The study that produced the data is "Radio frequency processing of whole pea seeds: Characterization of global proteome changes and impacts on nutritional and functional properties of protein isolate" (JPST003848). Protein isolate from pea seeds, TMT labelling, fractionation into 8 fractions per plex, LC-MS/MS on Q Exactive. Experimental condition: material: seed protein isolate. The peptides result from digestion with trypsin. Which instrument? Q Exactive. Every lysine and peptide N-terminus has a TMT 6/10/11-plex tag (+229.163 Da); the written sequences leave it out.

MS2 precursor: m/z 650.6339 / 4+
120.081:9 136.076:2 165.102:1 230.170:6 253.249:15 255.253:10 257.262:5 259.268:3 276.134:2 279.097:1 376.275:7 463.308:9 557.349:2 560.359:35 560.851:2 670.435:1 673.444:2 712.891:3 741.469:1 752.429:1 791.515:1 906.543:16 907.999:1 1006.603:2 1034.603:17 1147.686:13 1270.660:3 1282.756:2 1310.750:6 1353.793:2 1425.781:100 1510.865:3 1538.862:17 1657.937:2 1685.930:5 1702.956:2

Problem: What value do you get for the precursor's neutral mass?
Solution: It comes to 2598.506 Da, via (m/z − 1.00728) × 4.

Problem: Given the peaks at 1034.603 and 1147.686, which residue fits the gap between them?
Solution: The two peaks differ by 113.083; this matches leucine or isoleucine (L/I), residue mass 113.084.

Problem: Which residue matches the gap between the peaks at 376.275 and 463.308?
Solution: The spacing comes out at 87.033. That corresponds to serine (S), residue mass 87.032.

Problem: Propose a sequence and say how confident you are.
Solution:
1. GFKDQIYDIFQLLPSK (near certain, 99%)

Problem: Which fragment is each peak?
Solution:
376.28,y1
463.31,y2
560.36,y3
673.44,y4
791.52,b3
906.54,b4
1034.60,b5
1147.69,b6
1310.75,b7
1425.78,b8
1538.86,b9
1685.93,b10
1006.60,a5
1282.76,a7
1510.87,a9
1657.94,a10
276.13,int. FQ
279.10,int. YD
120.08,imm(F)
136.08,imm(Y)
230.17,whole tag

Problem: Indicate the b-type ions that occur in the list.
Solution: b3, b4, b5, b6, b7, b8, b9 and b10.

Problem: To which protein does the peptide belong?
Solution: RNA helicase (KIW84_013648, Q8H1A5, Pisum sativum), residues 198 to 213.

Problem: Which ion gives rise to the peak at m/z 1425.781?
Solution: The peak at m/z 1425.781 is assigned to b8, which represents the first 8 residues (GFKDQIYD), charge 1+.

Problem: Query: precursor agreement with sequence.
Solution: +1.3 ppm, based on a calculated m/z of 650.6330.